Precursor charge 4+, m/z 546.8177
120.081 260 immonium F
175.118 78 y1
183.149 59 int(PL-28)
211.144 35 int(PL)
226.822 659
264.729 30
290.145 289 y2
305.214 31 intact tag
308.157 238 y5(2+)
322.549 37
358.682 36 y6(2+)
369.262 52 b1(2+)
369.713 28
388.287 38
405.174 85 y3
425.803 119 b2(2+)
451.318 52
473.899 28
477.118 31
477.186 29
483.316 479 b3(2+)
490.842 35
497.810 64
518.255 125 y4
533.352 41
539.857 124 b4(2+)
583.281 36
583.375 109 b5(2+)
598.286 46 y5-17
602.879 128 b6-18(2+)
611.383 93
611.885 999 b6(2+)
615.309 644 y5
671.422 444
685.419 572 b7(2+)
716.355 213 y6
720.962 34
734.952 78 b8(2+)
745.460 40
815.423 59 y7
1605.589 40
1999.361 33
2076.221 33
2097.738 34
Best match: (tmtpro)-K(tmtpro)LDLSGFVTPLDDR
Probability correct: 0.99
Precursor error: -1.4 ppm; Explained intensity: 72%; Bond coverage: 13 of 13; Taxon: Bdellovibrio bacteriovorus; Neutral mass: 2183.242 Da

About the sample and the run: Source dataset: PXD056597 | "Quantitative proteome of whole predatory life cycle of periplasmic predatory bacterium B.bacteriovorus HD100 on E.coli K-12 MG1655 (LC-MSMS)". Origin (species): Bdellovibrio bacteriovorus HD100. Sample conditions: strain: HD100 and K-12 MG1655; material: cell pellet; genotype: wild type; medium: Ca/HEPES buffer. Proteolysis: trypsin. What were the spectra measured on? Orbitrap Fusion Lumos.